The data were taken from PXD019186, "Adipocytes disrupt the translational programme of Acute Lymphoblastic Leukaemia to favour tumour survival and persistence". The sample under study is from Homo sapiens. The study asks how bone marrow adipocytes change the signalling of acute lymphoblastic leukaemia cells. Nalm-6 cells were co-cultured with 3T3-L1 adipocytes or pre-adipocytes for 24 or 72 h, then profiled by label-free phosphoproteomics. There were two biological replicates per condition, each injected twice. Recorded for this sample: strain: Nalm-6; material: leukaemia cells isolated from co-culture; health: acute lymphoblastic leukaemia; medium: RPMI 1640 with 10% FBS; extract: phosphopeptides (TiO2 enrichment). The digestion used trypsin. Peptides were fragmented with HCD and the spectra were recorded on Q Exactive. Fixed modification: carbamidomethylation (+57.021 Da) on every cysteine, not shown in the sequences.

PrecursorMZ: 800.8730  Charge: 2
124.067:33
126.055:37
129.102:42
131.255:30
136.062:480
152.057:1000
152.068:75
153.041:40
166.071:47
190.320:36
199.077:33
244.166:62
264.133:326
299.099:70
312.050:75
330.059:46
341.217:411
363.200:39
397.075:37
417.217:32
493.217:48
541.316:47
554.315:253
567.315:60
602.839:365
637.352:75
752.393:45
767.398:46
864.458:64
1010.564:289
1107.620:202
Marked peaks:
ion	m/z
y1-H2O	129.102
y2	244.166
b3-H3PO4	299.099
y3	341.217
PPPA internal	363.200
b3	397.075
PPAFK internal	541.316
y10^2	554.315
y5	567.315
y11^2	602.839
y12-H3PO4^2	637.352
y9	1010.564
y10	1107.620
What it could be:
#1 DNS(ph)PPPAFKPEPPK (99%)
Formula: C70H106N17O24P
Calculated mass: 1599.7334 Da
Mass error: -1.2 ppm
Intensity explained: 44%
Cleavages seen: 6 of 13
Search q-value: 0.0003
Organism: Homo sapiens